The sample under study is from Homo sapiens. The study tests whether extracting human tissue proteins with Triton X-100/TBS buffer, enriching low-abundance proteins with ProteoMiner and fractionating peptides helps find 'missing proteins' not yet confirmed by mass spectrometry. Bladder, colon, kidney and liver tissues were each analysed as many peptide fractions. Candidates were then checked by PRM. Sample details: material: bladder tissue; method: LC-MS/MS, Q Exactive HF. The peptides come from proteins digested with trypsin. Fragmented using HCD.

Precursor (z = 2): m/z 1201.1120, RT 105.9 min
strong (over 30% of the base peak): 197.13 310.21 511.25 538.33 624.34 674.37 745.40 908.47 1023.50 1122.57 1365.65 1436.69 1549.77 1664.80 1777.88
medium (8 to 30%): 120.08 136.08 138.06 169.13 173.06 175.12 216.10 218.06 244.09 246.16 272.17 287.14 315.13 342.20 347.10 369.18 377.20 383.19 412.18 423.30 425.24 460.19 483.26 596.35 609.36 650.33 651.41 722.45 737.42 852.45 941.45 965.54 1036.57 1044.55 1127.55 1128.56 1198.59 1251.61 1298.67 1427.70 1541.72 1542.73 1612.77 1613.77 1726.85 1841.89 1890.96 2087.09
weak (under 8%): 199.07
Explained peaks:
| m/z | ion |
|---|---|
| 175.12 | y1 +R |
| 246.16 | y2 +A |
| 377.20 | y3 +M |
| 674.37 | y6 +PSL |
| 745.40 | y7 +A |
| 908.47 | y8 +Y |
| 1023.50 | y9 +D |
| 1122.57 | y10 +V |
| 1251.61 | y11 +E |
| 1365.65 | y12 +N |
| 1436.69 | y13 +A |
| 1549.77 | y14 +L |
| 1664.80 | y15 +D |
| 1777.88 | y16 +L |
| 1890.96 | y17 +L |
| 2087.09 | y19 +PV |
| 173.06 | b2 +N[+0.9840]G |
| 244.09 | b3 +A |
| 315.13 | b4 +A |
| 412.18 | b5 +P |
| 511.25 | b6 +V |
| 624.34 | b7 +L |
| 737.42 | b8 +L |
| 852.45 | b9 +D |
| 965.54 | b10 +L |
| 1036.57 | b11 +A |
| 216.10 | a3 |
| 287.14 | a4 |
| 483.26 | a6 |
| 596.35 | a7 |
| 169.13 | int. PV-CO |
| 197.13 | int. PV |
| 310.21 | int. PVL |
| 342.20 | int. LLD |
| 423.30 | int. PVLL |
| 538.33 | int. PVLLD |
| 651.41 | int. PVLLDL |
| 136.08 | immonium Y |
Possible peptides:
#1 N[+0.9840]GAAPVLLDLANEVDYAPSLMAR - 0.99
Chemical formula: C105H169N27O35S
Theoretical neutral mass: 2400.1995 Da
Precursor mass error: +4.1 ppm
Cleavages seen: 19 of 22
Taxon: Homo sapiens
Measured neutral mass: 2400.209 Da
Probably co-isolated: GC[+57.0215]ELVDLADEVASVYQSYQPR (2+, m/z 1200.07): b2 218.06, y2 272.17, b3 347.10, b4 460.19, y5 650.33, y7 941.45, y9 1127.55, y10 1198.59, y13 1541.72, y14 1612.77